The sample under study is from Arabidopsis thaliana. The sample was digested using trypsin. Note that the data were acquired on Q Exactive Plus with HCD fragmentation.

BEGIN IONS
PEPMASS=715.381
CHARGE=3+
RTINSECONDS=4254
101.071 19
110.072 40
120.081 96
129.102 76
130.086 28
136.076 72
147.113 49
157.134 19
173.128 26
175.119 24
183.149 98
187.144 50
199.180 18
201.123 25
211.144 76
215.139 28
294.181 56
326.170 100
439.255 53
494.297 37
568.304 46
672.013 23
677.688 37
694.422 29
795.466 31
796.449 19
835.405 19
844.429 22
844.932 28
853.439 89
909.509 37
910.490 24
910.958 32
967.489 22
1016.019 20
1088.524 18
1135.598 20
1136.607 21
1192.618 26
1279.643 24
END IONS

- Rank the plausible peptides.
  IPLDPSK(+114.04)SGPENTTVSIFK - firm

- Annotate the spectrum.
  326.17 = internal-PLD | 183.15 = a2 | 120.08 = imm(F) | 853.44 = y15++ | 211.14 = b2 | 129.10 = y1-H2O | 294.18 = y2 | 439.26 = b4 | 147.11 = y1 | 568.30 = y10++ | 909.51 = y8 | 494.30 = y4 | 677.69 = y18+++ | 910.96 = y16++ | 795.47 = y7 | 844.93 = y15-NH3++ | 130.09 = y1-NH3 | 1192.62 = y11 | 173.13 = internal-TV-CO | 201.12 = internal-TV | 1279.64 = y12 | 844.43 = y15-H2O++ | 967.49 = y17++ | 1136.61 = y10 isotope | 1016.02 = y18++ | 1135.60 = y10